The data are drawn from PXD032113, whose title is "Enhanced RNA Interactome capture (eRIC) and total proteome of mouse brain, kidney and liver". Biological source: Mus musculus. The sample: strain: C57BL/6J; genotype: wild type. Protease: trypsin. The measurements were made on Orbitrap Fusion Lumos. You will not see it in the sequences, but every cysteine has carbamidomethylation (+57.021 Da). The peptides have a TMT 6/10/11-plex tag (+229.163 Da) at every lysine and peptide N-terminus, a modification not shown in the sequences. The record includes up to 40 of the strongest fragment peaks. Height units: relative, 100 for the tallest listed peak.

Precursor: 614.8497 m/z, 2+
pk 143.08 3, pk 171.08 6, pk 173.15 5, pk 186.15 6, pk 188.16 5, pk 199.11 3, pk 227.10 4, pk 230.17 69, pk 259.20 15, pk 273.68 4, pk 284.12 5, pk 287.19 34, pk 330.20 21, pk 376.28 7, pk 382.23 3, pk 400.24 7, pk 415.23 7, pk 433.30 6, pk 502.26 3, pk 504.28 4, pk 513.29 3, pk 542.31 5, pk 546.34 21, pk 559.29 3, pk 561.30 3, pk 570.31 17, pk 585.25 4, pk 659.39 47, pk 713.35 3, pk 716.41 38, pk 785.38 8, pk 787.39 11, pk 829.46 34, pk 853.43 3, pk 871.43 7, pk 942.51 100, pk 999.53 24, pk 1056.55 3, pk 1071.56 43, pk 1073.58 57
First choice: GP(ox)P(ox)GP(ox)P(ox)GK - good
Molecular formula: C48[13C]8H91N11[15N]2O17
Theoretical neutral mass: 1227.6865 Da
Mass error: -1.3 ppm
Explained intensity: 70%
Backbone bonds with an ion: 7 of 7
Fragment assignments: int. P(ox)G-CO 143.08; int. P(ox)G 171.08; int. P(ox)P(ox)-CO 199.11; int. P(ox)P(ox) 227.10; whole tag 230.17; a1 259.20; int. P(ox)P(ox)G 284.12; b1 287.19; y4^2 330.20; y1 376.28; b2-H2O 382.23; b2 400.24; y6^2 415.23; y2 433.30; b3 513.29; a4 542.31; y3 546.34; b4 570.31; y4 659.39; y5 716.41; y6 829.46; b7 853.43; y7 942.51